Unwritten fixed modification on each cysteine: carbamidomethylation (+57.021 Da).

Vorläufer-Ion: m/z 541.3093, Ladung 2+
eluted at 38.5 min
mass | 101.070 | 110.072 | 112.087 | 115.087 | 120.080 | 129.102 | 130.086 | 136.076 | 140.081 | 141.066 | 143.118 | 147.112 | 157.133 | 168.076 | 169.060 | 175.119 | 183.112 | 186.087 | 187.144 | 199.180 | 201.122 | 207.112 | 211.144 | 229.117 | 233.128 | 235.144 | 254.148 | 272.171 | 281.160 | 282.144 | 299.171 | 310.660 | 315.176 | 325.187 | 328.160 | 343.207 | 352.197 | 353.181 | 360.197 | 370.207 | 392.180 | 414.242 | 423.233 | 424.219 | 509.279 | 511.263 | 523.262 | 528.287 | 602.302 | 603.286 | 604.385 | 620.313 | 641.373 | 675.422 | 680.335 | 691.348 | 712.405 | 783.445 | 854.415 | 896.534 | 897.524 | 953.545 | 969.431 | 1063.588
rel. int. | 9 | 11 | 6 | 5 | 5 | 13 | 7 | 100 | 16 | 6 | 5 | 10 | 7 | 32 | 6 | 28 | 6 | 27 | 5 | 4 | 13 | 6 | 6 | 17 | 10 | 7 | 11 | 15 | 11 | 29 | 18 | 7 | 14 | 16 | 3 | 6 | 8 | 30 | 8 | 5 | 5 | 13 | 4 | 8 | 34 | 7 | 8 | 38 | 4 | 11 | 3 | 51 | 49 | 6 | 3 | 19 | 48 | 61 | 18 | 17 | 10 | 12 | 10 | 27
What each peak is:
mz,ion
101.070,a1
112.087,Imm-R-NH3
168.076,b2-H2O
169.060,b2-NH3
175.119,y1
186.087,b2
272.171,y2
281.160,b3-H2O
282.144,b3-NH3
299.171,b3
343.207,y3
352.197,b4-H2O
353.181,b4-NH3
370.207,b4
414.242,y4
423.233,b5-H2O
424.219,b5-NH3
511.263,y5-NH3
528.287,y5
641.373,y6
712.405,y7
783.445,y8
896.534,y9
953.545,y10
Best hit: QGLAAINAAPR
Conf.: 0.99
Chemical formula: C46H80N16O14
Calculated monoisotopic mass: 1080.6040 Da
Precursor error: +0.1 ppm
Protein match: Single-stranded-DNA-specific exonuclease RecJ (HMPREF9195_00541, A0AA87TFT4)
Residues: 367-377
Neutral mass: 1080.604 Da
Stretches of unproven order: none

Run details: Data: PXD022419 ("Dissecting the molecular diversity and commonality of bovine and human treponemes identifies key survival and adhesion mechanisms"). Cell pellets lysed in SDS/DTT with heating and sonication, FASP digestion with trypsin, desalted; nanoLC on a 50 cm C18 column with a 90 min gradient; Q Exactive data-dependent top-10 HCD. Sample conditions: material: cell pellet. Digestion enzyme: trypsin. MS/MS acquired on Q Exactive.